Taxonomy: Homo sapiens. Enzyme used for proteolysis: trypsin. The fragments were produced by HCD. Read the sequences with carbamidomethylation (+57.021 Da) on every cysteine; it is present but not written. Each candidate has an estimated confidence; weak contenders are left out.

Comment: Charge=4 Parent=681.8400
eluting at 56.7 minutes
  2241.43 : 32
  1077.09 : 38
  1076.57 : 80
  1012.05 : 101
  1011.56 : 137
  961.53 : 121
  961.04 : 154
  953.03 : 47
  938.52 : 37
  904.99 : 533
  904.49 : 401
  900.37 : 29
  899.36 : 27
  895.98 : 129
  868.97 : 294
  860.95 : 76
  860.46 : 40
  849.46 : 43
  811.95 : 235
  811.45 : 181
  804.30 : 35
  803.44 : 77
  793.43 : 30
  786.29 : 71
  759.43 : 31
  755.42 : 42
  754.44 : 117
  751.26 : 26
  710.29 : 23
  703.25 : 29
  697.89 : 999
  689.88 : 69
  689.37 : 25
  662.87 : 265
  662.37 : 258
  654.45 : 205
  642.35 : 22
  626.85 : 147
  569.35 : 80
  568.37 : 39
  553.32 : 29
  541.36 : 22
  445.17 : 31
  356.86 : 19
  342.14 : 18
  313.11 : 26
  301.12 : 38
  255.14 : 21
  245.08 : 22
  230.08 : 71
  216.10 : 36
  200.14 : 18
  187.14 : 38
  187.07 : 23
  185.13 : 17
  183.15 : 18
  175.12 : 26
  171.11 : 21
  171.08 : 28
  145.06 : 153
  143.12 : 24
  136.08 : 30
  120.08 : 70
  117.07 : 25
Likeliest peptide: SGANDEETLADNIAAFSRWKLYPR (99%)
Modified residues: none | Molecular formula: C120H182N34O39 | Mass error: +0.2 ppm | Share of listed intensity explained: 72% | Backbone bonds with an ion: 14 of 23 | Order not shown by the fragments: S1-G2, N4-D5, S17-P23
Peak labels: 697.89 (y11²⁺), 904.99 (y15²⁺ isotope), 904.49 (y15²⁺), 868.97 (y14²⁺), 662.87 (y10²⁺ isotope), 662.37 (y10²⁺), 811.95 (y13²⁺ isotope), 811.45 (y13²⁺), 145.06 (b2), 626.85 (y9²⁺), 895.98 (y15-NH3²⁺), 754.44 (y12²⁺), 786.29 (b8-H2O), 230.08 (internal-ND), 120.08 (F immonium), 860.46 (y14-NH3²⁺), 301.12 (internal-AND), 216.10 (b3), 804.30 (b8), 445.17 (b5), 136.08 (Y immonium), 703.25 (b7), 553.32 (y8²⁺), 900.37 (b9-NH3), 175.12 (y1), 313.11 (b4-NH3), 117.07 (a2), 689.37 (y11-NH3²⁺), 187.07 (internal-AD), 245.08 (internal-DE), 255.14 (y2-NH3), 185.13 (internal-LA)